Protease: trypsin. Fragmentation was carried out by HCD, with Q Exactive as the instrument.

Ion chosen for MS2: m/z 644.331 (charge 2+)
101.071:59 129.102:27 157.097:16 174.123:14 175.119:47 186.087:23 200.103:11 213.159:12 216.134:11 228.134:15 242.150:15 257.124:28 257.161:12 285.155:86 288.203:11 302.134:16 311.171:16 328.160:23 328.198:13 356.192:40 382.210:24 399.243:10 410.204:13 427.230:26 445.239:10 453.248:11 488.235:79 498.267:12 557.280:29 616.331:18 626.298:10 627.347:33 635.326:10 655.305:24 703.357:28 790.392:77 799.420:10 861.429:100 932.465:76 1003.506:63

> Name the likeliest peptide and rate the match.
VGQAAASSKPGSID, 0.99

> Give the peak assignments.
y5 at 488.235 | y6 at 616.331 | y7 at 703.357 | y8 at 790.392 | y9 at 861.429 | y10 at 932.465 | y11 at 1003.506 | b2 at 157.097 | b3 at 285.155 | b4 at 356.192 | b5 at 427.230 | b6 at 498.267 | y12-18^2 at 557.280 | b5-17 at 410.204 | b8-17 at 655.305 | a2 at 129.102 | a3 at 257.161 | a4 at 328.198 | precursor-18^2 at 635.326 | internal-GQ at 186.087 | internal-QA at 200.103 | internal-SK at 216.134 | internal-GQA at 257.124 | internal-GQAA at 328.160 | immonium Q at 101.071

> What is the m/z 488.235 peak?
For m/z 488.235, the assignment is y5: the last 5 residues (PGSID), charge 1+.